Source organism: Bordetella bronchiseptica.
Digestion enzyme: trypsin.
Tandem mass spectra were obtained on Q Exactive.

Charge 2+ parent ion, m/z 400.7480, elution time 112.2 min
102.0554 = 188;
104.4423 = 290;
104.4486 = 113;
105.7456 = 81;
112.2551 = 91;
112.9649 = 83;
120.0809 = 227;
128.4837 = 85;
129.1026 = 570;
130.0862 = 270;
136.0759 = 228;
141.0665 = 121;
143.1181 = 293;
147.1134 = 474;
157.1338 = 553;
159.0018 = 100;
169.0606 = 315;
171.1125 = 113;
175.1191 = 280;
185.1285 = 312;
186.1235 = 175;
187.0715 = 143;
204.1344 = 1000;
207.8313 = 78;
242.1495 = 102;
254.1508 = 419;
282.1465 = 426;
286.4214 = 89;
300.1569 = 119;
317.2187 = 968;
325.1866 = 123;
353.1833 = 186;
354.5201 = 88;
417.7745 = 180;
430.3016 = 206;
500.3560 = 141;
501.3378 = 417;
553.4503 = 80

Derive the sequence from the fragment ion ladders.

In neutral form, the 2+ precursor at m/z 400.7480 has a mass of 799.481 Da.

y ladder from the C-terminus, baseline water + proton = 19.018:
y1 147.1134: +128.0956 = K
y2 204.1344: +57.0210 = G
y3 317.2187: +113.0843 = L/I
y4 430.3016: +113.0829 = L/I
y5 501.3378: +71.0362 = A
Last y ion to whole peptide (MH+): 299.15 = a gap that could be L/I + W

b series, N-terminal residue first, counted from a proton (1.007):
b 187.0715: +186.0642 = a gap that could be W, or A + D, or E + G
b 300.1569: +113.0854 = L/I

So far the sequence reads [gap 186.0642]LALLGK, with masses in place of the unread parts. Any L could be I.

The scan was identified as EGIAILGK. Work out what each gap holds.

186.0642: EG, 186.064 by calculation
Whole peptide: calculated 799.480 Da, measured 799.481.

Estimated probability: 99%
Peak labels: 147.1134 is y1, 204.1344 is y2, 317.2187 is y3, 430.3016 is y4, 501.3378 is y5, 187.0715 is b2, 300.1569 is b3, 129.1026 is y1-H2O, 130.0862 is y1-NH3, 186.1235 is y2-H2O, 169.0606 is b2-H2O, 282.1465 is b3-H2O, 353.1833 is b4-H2O, 102.0554 is a1, 143.1181 is GI-CO internal, 157.1338 is IA-CO internal, 171.1125 is GI internal, 185.1285 is IA internal, 242.1495 is GIA internal